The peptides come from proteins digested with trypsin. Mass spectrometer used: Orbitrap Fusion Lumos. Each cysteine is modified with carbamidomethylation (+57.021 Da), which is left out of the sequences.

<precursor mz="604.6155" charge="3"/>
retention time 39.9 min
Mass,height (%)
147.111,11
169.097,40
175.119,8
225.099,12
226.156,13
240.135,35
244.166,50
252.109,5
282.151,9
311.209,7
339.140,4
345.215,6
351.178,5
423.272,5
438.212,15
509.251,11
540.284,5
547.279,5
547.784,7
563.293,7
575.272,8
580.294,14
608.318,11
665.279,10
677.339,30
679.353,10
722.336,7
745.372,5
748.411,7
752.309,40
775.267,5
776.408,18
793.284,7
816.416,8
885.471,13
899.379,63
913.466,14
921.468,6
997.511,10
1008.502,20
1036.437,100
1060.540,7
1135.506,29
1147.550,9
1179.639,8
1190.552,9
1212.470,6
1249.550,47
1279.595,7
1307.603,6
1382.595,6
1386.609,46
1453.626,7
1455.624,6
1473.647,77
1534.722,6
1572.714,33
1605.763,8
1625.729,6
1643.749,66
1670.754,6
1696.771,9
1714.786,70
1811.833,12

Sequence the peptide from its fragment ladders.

The precursor, m/z 604.6155 with charge state 3+, has neutral mass 1810.825 Da.

y series, C-terminal residue first, counted from water plus a proton (19.018):
y2 244.166: +225.148 = possibly K + P
y3 345.215: +101.049 = T
y5 665.279: +320.064 = maybe C(+57.02) + C(+57.02)
y6 752.309: +87.030 = S
y7 899.379: +147.070 = F
y8 1036.437: +137.058 = H
y9 1135.506: +99.069 = V
y10 1249.550: +114.044 = N
y11 1386.609: +137.059 = H
y12 1473.647: +87.038 = S
y13 1572.714: +99.067 = V
y14 1643.749: +71.035 = A
y15 1714.786: +71.037 = A
From the final y ion to the whole peptide (MH+): 97.05 = P

Beginning at a proton (1.007), read the b ions from the N-terminus:
b2 169.097: +168.090 = possibly A + P
b3 240.135: +71.038 = A
b 563.293: +323.158 = possibly H + W
b 677.339: +114.046 = N
b 776.408: +99.069 = V
b 913.466: +137.058 = H
b 1060.540: +147.074 = F
b 1307.603: +247.063 = possibly C(+57.02) + S

Given the precursor mass, the b ion at 1307.603 and the y ion at 665.279 break bonds that are 160.04 apart: C(+57.02)
Given the precursor mass, the b ion at 1307.603 and the y ion at 345.215 break bonds that are 160.02 apart: C(+57.02)

These steps get as far as PAAVSHNVHFSCCT<gap 225.148>, leaving the gaps open.

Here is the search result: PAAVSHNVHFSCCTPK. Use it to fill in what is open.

The gap of 225.148 is PK, calculated 225.148.
Peptide mass: 1810.824 Da (calculated).

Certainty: 0.99
Annotation: 169.10 [b2], 225.10 [int. SH], 226.16 [y2-H2O], 240.14 [b3], 244.17 [y2], 252.11 [int. HN], 282.15 [b6^2], 339.14 [int. SHN], 345.22 [y3], 351.18 [int. HNV], 438.21 [int. VSHN], 563.29 [b6], 665.28 [y5], 677.34 [b7], 748.41 [a8], 752.31 [y6], 776.41 [b8], 885.47 [a9], 899.38 [y7], 913.47 [b9], 1036.44 [y8], 1060.54 [b10], 1135.51 [y9], 1249.55 [y10], 1307.60 [b12], 1386.61 [y11], 1455.62 [y12-H2O], 1473.65 [y12], 1572.71 [y13], 1625.73 [y14-H2O], 1643.75 [y14], 1696.77 [y15-H2O], 1714.79 [y15], 1811.83 [prec]